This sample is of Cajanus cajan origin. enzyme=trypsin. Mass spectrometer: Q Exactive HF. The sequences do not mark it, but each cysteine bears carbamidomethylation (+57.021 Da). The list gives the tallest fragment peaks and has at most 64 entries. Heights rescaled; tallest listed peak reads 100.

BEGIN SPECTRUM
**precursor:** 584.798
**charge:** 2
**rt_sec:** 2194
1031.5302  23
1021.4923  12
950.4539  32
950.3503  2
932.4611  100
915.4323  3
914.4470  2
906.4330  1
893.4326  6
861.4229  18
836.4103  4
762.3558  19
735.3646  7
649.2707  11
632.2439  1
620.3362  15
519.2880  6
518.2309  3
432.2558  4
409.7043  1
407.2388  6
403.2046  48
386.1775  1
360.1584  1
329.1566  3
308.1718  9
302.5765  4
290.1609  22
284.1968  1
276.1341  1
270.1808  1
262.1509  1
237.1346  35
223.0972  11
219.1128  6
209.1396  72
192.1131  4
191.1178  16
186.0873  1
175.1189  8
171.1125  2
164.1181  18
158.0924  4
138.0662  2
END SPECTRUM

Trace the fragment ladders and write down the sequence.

Taking the precursor at m/z 584.798 with its charge of 2+, we get a neutral mass of 1167.581 Da.

Start at 19.018 (water plus a proton) and follow the y series from the C-terminus:
y1 175.1189: +156.1011 = R
y? 403.2046: +228.0857 = possibly M + P, or N + N (order not shown)
y? 518.2309: +115.0263 = D
y? 649.2707: +131.0398 = M
y? 762.3558: +113.0851 = L/I
y? 861.4229: +99.0671 = V
y? 932.4611: +71.0382 = A
y? 1031.5302: +99.0691 = V
Between the last y ion and the whole peptide (MH+): 137.06 = H

b series | from N-terminus | start H+ (1.007):
b2 237.1346: +236.1273 = possibly H + V (order not shown)
b3 308.1718: +71.0372 = A
b4 407.2388: +99.0670 = V

These singly charged ions give only part of the sequence: HVAVLMD[gap 228.0857]R. L = Leu or Ile.

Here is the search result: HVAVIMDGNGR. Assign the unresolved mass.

The gap of 228.0857 is GNG, calculated 228.086.
The peptide's calculated mass is 1167.582 Da.

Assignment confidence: high, 99%
Labelled peaks: 932.4611 [y9] | 209.1396 [a2] | 403.2046 [y4] | 237.1346 [b2] | 1031.5302 [y10] | 290.1609 [b3-H2O] | 762.3558 [y7] | 861.4229 [y8] | 649.2707 [y6] | 308.1718 [b3] | 175.1189 [y1] | 407.2388 [b4] | 158.0924 [y1-NH3] | 915.4323 [y9-NH3] | 518.2309 [y5] | 329.1566 [y3-NH3] | 171.1125 [int(VA)] | 914.4470 [y9-H2O] | 632.2439 [y6-NH3] | 284.1968 [int(AVI)] | 270.1808 [int(VAV)] | 386.1775 [y4-NH3] | 360.1584 [int(IMD)]
Likely co-fragmented peptide: FAGGTDTSGLSR (2+, m/z 584.78): 219.1128 [b2] | 262.1509 [y2] | 276.1341 [b3] | 432.2558 [y4] | 519.2880 [y5] | 620.3362 [y6] | 735.3646 [y7] | 836.4103 [y8] | 893.4326 [y9] | 950.4539 [y10] | 1021.4923 [y11]